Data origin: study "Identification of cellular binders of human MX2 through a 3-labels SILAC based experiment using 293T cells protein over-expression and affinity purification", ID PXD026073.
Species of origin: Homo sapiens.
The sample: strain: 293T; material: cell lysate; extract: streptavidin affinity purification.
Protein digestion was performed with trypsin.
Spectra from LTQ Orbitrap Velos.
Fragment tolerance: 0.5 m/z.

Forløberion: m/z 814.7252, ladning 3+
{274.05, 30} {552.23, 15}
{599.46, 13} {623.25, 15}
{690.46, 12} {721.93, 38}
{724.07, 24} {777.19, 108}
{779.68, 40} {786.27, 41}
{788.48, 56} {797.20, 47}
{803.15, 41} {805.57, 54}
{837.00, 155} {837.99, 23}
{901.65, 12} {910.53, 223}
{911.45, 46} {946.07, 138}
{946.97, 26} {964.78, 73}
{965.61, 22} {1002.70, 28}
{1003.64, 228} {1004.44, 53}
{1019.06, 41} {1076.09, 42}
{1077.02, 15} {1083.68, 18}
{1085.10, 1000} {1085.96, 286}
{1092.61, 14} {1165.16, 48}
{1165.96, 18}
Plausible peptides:
  LC[+57.0215]YDAFTENMAGENQLLER[+6.0201]R[+6.0201], fairly high
Monoisotopic mass: 2441.1506 Da
Matched intensity: 68%
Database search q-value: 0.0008
Source protein: DNA-dependent protein kinase catalytic subunit (PRKDC, P78527)
Protein positions: 1918-1937
Protein's organism: Homo sapiens
Measured neutral mass: 2441.154 Da
Order taken from the database: N9-R20
Ion assignments: 721.93 [y12++], 786.27 [y13++ +E], 837.00 [y14++ +T], 910.53 [y15++ +F], 946.07 [y16++ +A], 1003.64 [y17++ +D], 1085.10 [y18++ +Y], 1165.16 [y19++ +C[+57.0215]], 777.19 [y19+++], 274.05 [b2 +LC[+57.0215]], 552.23 [b4 +YD], 623.25 [b5 +A], 1076.09 [y18-H2O++]